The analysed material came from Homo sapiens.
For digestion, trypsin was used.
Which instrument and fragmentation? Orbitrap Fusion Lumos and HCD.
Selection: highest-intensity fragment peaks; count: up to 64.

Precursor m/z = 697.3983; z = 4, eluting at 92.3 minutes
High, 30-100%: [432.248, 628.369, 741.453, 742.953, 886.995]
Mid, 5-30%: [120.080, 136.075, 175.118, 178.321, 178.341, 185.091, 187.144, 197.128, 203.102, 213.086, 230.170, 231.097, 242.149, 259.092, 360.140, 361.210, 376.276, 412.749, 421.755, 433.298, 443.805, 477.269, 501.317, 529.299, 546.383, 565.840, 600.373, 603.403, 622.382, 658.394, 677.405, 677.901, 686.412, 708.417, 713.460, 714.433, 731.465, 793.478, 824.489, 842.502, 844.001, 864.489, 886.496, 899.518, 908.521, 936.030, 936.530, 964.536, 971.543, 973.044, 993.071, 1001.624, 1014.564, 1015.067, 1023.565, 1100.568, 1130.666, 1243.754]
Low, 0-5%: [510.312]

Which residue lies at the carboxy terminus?
Arginine (R).

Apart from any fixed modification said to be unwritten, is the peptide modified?
Reportable modification: yes; a TMT 6/10/11-plex tag on the N-terminus and a TMT 6/10/11-plex tag on K18.

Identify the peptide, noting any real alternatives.
[TMT6plex]-MAPVITEETTLQLEDIIK[TMT6plex]QR - 99%

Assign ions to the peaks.
y(1) (175.118), internal-TT-H2O (185.091), internal-PV (197.128), internal-TT (203.102), internal-TE-H2O (213.086), whole tag (230.170), internal-TE (231.097), internal-LQ (242.149), internal-EE (259.092), internal-TEE (360.140), b(1) (361.210), b(2) (432.248), y(5)^2 (443.805), y(6)^2 (501.317), b(3) (529.299), y(7)^2 (565.840), a(4) (600.373), y(8)^2 (622.382), b(4) (628.369), y(9)-H2O^2 (677.405), y(9)-NH3^2 (677.901), y(9)^2 (686.412), a(5) (713.460), b(5) (741.453), y(10)^2 (742.953), y(11)^2 (793.478), b(6)-H2O (824.489), b(6) (842.502), y(12)^2 (844.001), y(13)-H2O^2 (899.518), y(13)^2 (908.521), y(14)-NH3^2 (964.536), b(7) (971.543), y(14)^2 (973.044), y(6) (1001.624), y(15)-H2O^2 (1014.564), y(15)-H2O^2 isotope (1015.067), y(15)^2 (1023.565), y(7) (1130.666), y(8) (1243.754)

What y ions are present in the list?
y1, y5, y6, y7, y8, y9, y10, y11, y12, y13, y14 and y15.